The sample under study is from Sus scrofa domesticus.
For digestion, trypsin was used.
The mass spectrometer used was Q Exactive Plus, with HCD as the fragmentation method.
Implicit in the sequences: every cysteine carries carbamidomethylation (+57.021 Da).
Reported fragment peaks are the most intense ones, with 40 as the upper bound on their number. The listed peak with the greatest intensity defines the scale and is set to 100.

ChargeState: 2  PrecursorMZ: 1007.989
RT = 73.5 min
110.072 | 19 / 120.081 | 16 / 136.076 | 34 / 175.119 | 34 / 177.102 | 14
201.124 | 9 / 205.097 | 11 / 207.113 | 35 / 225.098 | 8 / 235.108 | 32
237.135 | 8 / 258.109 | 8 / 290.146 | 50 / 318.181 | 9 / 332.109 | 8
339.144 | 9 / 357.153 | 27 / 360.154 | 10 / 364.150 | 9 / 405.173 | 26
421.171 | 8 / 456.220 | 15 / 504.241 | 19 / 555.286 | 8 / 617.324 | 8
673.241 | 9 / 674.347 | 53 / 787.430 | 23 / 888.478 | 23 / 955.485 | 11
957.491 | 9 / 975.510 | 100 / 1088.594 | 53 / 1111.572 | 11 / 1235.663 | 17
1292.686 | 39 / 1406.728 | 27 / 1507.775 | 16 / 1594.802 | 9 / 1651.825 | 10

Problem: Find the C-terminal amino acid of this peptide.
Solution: R (arginine).

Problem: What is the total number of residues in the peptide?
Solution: Number of residues: 19.

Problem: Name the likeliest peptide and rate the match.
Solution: YAEGSTNGFISTLGLVDDR (prob. 0.99)

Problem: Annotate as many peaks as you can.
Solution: {"175.119": "y1", "290.146": "y2", "405.173": "y3", "504.241": "y4", "617.324": "y5", "674.347": "y6", "787.430": "y7", "888.478": "y8", "975.510": "y9", "1088.594": "y10", "1235.663": "y11", "1292.686": "y12", "1406.728": "y13", "1507.775": "y14", "1594.802": "y15", "1651.825": "y16", "235.108": "b2", "364.150": "b3", "421.171": "b4", "957.491": "y9-H2O", "207.113": "a2", "177.102": "int GF-CO", "201.124": "int IS", "205.097": "int GF", "258.109": "int AEG", "318.181": "int GFI", "360.154": "int GSTN", "120.081": "immonium F", "136.076": "immonium Y"}